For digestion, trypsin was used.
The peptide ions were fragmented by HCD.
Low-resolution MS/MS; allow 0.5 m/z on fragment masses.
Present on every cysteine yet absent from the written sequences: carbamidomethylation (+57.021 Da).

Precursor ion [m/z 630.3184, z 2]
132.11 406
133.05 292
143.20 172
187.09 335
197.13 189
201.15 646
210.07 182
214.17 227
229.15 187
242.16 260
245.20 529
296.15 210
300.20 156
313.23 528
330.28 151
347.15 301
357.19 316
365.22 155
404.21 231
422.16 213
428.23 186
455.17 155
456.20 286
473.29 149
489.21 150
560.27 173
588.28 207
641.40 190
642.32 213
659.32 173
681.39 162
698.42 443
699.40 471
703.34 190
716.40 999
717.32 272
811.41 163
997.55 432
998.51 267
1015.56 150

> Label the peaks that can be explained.
716.40 → b7
245.20 → y2
313.23 → b3
997.55 → b10-H2O
132.11 → y1
456.20 → b4-NH3
717.32 → b7 M+1
998.51 → b10-H2O M+1
242.16 → b2
214.17 → a2
642.32 → b6-NH3
296.15 → b3-NH3
659.32 → b6
811.41 → b8-H2O
455.17 → b4-H2O
1015.56 → b10
473.29 → b4

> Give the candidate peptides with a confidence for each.
QLACGEGLADLI
Confidence: 0.99
Not ruled out: none

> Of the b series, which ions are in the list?
b2, b3, b4, b6, b7 and b10.

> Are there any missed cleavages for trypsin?
None.

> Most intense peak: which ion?
m/z 716.40 is assigned as b7, that is, the first 7 residues (QLACGEG), charge 1+.